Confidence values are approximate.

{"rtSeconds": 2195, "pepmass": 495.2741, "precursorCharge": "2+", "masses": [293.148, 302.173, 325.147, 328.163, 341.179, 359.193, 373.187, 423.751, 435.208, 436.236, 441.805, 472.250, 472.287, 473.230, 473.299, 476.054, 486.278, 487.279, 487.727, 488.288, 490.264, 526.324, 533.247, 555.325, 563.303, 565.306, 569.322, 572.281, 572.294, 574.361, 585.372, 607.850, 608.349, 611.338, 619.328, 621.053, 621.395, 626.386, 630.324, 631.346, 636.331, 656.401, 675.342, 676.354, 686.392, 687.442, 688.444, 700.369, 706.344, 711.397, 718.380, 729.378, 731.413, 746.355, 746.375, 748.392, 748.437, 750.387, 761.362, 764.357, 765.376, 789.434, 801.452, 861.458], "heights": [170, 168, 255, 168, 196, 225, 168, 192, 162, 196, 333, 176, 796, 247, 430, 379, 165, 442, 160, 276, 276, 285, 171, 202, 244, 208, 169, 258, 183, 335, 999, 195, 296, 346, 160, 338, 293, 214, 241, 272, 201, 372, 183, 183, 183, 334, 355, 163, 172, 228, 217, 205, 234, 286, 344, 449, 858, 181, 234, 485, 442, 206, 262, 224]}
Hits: {"SGPYLISPR": 0.50, "SGPYLLSPR": 0.50}
I/L variants: identical fragment masses.
Marked peaks for the first candidate: 585.37 is y5 | 748.44 is y6 | 472.29 is y4 | 631.35 is b6 | 731.41 is y6-NH3 | 718.38 is b7 | 700.37 is b7-H2O

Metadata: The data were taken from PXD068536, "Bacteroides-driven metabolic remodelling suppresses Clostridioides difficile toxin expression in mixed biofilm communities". organism=Phocaeicola dorei CL02T00C15. Recorded for this sample: strain: CL02T00C15; medium: SAB+ broth. Enzymatic digestion was performed using trypsin. MS/MS acquired on timsTOF Pro.